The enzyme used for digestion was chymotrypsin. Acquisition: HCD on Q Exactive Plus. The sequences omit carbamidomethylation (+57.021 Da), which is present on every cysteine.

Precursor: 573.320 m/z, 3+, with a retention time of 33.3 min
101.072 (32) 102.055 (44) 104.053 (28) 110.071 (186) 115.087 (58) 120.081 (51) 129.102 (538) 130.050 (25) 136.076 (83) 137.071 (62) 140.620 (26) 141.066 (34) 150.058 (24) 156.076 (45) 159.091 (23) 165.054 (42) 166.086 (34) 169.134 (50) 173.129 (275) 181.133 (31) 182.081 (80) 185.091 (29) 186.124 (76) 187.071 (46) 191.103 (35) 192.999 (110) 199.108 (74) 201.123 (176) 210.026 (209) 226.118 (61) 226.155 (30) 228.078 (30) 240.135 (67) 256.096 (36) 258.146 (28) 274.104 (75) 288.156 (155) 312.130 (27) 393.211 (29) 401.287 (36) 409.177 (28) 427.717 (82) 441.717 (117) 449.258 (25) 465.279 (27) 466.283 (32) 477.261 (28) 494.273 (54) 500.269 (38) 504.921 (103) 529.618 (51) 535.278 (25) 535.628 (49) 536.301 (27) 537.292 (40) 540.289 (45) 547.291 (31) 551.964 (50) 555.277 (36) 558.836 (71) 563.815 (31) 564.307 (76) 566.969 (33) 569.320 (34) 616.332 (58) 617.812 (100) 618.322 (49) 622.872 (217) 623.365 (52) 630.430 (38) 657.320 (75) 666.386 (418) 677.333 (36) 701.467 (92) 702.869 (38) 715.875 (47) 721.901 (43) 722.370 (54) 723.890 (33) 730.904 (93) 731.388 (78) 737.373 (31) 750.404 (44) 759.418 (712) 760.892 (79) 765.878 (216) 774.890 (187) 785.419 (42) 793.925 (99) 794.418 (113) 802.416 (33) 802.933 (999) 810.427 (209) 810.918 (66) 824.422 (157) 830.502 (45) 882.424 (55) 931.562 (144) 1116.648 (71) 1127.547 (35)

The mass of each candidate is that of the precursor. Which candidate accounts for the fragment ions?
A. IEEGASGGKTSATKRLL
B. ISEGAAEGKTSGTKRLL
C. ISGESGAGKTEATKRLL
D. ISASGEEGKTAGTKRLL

ISGESGAGKTEATKRLL, choice C. The b and y ion matches total 6 for A, 8 for B, 16 for C and 8 for D.

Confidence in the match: high
Fragment annotation: 102.055 = imm E | 173.129 = a2+ | 186.124 = int. GK | 187.071 = int. GE | 201.123 = b2+ | 240.135 = b3-H2O+ | 258.146 = b3+ | 274.104 = int. SGE | 401.287 = y3+ | 466.283 = y8++ | 535.628 = y16+++ | 558.836 = y10++ | 622.872 = y12++ | 630.430 = y5+ | 666.386 = y13++ | 701.467 = y6+ | 721.901 = y14-H2O++ | 730.904 = y14++ | 737.373 = b15++ | 750.404 = y15-H2O++ | 759.418 = y15++ | 785.419 = b16-NH3++ | 793.925 = b16++ | 794.418 = y16-NH3++ | 802.933 = y16++ | 830.502 = y7+ | 931.562 = y8+